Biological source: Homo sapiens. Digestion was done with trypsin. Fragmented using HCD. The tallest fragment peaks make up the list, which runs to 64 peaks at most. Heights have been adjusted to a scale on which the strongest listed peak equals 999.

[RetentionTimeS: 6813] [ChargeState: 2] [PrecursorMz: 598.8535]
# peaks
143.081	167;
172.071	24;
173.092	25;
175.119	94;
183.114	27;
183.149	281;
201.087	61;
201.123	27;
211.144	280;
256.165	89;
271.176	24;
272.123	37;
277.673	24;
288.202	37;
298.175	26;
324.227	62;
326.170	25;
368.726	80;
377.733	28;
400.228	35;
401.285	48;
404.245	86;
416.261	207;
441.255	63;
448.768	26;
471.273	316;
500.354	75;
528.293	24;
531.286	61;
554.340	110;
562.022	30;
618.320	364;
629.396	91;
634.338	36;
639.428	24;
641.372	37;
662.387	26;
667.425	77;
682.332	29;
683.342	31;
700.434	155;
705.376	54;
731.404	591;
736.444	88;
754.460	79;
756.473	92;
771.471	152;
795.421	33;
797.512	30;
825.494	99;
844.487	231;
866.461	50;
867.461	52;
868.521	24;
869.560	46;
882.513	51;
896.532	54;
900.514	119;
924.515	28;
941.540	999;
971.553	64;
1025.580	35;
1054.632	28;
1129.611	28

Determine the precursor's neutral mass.
M = (m/z − 1.00728) × 2 = 1195.692 Da.

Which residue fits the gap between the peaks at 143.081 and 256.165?
The peaks are 113.084 apart, matching leucine or isoleucine (L/I) with residue mass 113.084.

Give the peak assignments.
175.12 [y1], 288.20 [y2], 416.26 [y4], 531.29 [y5], 618.32 [y6], 731.40 [y7], 844.49 [y8], 941.54 [y9], 471.27 [y9^2], 1054.63 [y10], 143.08 [b1], 256.17 [b2], 271.18 [y2-NH3], 924.52 [y9-NH3], 183.11 [int. IS-H2O], 183.15 [int. IP-CO], 201.12 [int. IS], 211.14 [int. IP], 324.23 [int. IPL]

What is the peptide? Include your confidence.
(+43.01)-VIPLISDAGLR - near certain, 99%

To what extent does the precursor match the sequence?
The m/z calculates to 598.8535, so the error is 0.0 ppm.